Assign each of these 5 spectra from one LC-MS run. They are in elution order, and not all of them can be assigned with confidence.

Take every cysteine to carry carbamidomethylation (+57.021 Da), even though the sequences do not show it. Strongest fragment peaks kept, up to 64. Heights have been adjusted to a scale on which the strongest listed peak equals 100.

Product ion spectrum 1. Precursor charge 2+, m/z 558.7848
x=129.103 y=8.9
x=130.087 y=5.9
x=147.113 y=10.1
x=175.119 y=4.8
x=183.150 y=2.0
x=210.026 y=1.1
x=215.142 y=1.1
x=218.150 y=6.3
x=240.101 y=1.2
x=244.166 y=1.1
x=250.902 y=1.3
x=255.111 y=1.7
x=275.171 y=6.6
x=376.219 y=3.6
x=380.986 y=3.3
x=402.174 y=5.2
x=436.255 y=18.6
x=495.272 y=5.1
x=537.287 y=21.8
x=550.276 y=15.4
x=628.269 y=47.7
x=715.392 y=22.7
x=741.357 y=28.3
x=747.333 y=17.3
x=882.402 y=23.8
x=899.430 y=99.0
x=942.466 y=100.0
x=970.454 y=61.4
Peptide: [+43.0058]-SDRPELTGAK - strong, 90%
What each peak is:
| m/z | ion |
|---|---|
| 129.103 | y1-18 |
| 130.087 | y1-17 |
| 147.113 | y1 |
| 218.150 | y2 |
| 275.171 | y3 |
| 376.219 | y4 |
| 402.174 | b3 |
| 436.255 | y8^2+ |
| 550.276 | precursor-17^2+ |
| 628.269 | b5 |
| 715.392 | y7 |
| 741.357 | b6 |
| 882.402 | b8-17 |
| 899.430 | b8 |
| 942.466 | a9 |
| 970.454 | b9 |

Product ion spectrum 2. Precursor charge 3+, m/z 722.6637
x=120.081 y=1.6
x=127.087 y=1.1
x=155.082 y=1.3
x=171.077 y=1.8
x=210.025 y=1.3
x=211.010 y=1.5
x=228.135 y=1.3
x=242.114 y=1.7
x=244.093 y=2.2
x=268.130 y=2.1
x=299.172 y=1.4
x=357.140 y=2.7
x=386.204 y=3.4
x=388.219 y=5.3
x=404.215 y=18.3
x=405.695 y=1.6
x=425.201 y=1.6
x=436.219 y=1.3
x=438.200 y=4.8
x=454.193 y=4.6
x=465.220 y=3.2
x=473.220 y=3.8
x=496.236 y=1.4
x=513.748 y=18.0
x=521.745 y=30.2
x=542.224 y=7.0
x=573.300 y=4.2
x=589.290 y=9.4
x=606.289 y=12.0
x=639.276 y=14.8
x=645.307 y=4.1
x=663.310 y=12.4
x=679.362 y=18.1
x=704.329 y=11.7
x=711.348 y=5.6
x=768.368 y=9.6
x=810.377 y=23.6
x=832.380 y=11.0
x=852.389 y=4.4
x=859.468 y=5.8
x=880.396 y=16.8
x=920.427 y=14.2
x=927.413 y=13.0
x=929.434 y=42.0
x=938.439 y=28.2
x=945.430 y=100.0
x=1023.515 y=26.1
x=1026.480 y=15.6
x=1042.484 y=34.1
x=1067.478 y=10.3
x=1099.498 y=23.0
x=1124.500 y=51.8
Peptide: GEP[+15.9949]GPP[+15.9949]GPAGFAGP[+15.9949]P[+15.9949]GADGQP[+15.9949]GAK - very weak, 35% / another sequence or form - moderate, 65%
What each peak is:
| m/z | ion |
|---|---|
| 120.081 | imm F |
| 242.114 | int(AGP[+15.9949]) |
| 244.093 | int(GAD) |
| 268.130 | int(P[+15.9949]GP) |
| 357.140 | b4 |
| 388.219 | y4 |
| 436.219 | int(PP[+15.9949]GPA) |
| 438.200 | int(P[+15.9949]GPP[+15.9949]G) |
| 454.193 | b5 |
| 465.220 | y10^2+ |
| 521.745 | y11^2+ |
| 542.224 | int(P[+15.9949]GADGQ) |
| 573.300 | y6 |
| 929.434 | y10 |
| 1042.484 | y11 |
| 1067.478 | b12 |
| 1099.498 | y12 |
| 1124.500 | b13 |

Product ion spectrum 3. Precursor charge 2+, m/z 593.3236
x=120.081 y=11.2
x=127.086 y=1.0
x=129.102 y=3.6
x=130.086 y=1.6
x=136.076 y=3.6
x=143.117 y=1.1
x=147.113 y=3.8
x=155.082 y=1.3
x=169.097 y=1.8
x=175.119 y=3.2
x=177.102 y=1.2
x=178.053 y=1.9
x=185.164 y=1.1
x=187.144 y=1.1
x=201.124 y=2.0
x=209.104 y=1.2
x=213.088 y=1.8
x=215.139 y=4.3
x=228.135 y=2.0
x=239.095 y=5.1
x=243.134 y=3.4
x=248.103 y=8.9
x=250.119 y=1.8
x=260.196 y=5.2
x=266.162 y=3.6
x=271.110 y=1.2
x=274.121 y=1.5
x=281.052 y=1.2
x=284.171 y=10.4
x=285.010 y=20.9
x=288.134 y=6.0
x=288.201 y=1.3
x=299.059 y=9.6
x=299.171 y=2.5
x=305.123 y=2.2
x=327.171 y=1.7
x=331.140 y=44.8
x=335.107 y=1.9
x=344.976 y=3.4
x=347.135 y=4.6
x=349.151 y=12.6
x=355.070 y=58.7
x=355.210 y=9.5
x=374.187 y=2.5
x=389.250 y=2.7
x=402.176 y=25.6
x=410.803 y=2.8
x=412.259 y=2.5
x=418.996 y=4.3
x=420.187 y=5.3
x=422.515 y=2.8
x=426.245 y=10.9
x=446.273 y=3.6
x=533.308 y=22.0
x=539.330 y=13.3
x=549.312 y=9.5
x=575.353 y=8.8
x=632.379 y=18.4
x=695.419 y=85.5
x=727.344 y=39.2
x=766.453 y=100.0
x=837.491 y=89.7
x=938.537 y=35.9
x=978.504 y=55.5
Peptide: [+43.0058]-GFTAAGVLAAHK - moderate, 80% / another sequence or form - very weak, 20%
What each peak is:
| m/z | ion |
|---|---|
| 120.081 | imm F |
| 129.102 | y1-18 |
| 130.086 | y1-17 |
| 147.113 | y1 |
| 209.104 | int(AH) |
| 228.135 | int(AGV) |
| 248.103 | b2 |
| 266.162 | y2-18 |
| 284.171 | y2 |
| 299.171 | int(AAGV) |
| 331.140 | b3-18 |
| 349.151 | b3 |
| 355.210 | y3 |
| 402.176 | b4-18 |
| 420.187 | b4 |
| 426.245 | y4 |
| 539.330 | y5 |
| 695.419 | y7 |
| 766.453 | y8 |
| 837.491 | y9 |
| 938.537 | y10 |

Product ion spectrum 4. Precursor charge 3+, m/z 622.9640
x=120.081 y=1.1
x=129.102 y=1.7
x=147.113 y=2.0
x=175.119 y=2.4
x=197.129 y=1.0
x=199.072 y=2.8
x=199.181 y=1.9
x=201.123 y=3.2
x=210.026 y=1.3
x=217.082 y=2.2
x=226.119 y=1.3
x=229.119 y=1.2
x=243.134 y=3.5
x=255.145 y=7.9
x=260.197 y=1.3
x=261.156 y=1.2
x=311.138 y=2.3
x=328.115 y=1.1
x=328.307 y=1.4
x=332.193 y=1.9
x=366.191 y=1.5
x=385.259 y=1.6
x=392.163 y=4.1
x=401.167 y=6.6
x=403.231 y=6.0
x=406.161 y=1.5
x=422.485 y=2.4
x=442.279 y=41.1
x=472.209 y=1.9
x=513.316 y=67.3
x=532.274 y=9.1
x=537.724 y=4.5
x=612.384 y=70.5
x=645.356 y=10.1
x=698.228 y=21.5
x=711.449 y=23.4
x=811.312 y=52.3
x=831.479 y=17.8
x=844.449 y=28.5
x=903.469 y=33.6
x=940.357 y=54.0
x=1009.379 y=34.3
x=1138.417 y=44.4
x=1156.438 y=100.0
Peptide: [+43.0058]-GQDHCGIESEVVAGIPR - moderate, 75% / another sequence or form - very weak, 25%
What each peak is:
| m/z | ion |
|---|---|
| 175.119 | y1 |
| 199.072 | int(ES-18) |
| 201.123 | int(EV-28) |
| 217.082 | int(ES) |
| 229.119 | int(EV) |
| 243.134 | int(IE) |
| 255.145 | y2-17 |
| 385.259 | y3 |
| 406.161 | b7^2+ |
| 442.279 | y4 |
| 513.316 | y5 |
| 612.384 | y6 |
| 698.228 | b6 |
| 711.449 | y7 |
| 811.312 | b7 |
| 940.357 | b8 |
| 1009.379 | b9-18 |
| 1138.417 | b10-18 |
| 1156.438 | b10 |

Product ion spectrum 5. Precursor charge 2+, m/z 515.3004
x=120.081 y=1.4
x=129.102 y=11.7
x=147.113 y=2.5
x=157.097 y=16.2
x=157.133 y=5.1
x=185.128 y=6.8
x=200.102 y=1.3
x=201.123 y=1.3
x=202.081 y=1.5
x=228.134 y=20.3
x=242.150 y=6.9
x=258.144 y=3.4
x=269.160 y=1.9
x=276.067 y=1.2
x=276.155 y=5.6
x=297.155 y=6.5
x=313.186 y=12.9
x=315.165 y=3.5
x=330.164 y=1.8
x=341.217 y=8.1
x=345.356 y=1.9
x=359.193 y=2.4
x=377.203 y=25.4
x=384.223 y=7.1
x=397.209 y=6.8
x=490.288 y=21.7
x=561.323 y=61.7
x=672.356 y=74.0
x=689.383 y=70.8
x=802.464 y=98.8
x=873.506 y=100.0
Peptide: [+43.0058]-LALQALTEK - strong, 85% / another sequence or form - very weak, 15%
What each peak is:
| m/z | ion |
|---|---|
| 129.102 | a1 |
| 147.113 | y1 |
| 157.097 | b1 |
| 157.133 | int(AL-28) |
| 185.128 | int(AL) |
| 200.102 | int(QA) |
| 228.134 | b2 |
| 242.150 | int(LQ) |
| 258.144 | y2-18 |
| 276.155 | y2 |
| 313.186 | int(ALQ) |
| 341.217 | b3 |
| 359.193 | y3-18 |
| 377.203 | y3 |
| 384.223 | int(ALQA) |
| 490.288 | y4 |
| 561.323 | y5 |
| 672.356 | y6-17 |
| 689.383 | y6 |
| 802.464 | y7 |
| 873.506 | y8 |

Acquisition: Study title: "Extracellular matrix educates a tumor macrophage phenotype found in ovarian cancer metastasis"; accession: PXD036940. The material is from Homo sapiens. Conditions of this sample: clinical group: ovarian cancer metastasis; extract: ECM enrichment, urea solubilization, trypsin digest. Proteolysis was carried out with trypsin. Recorded on Q Exactive.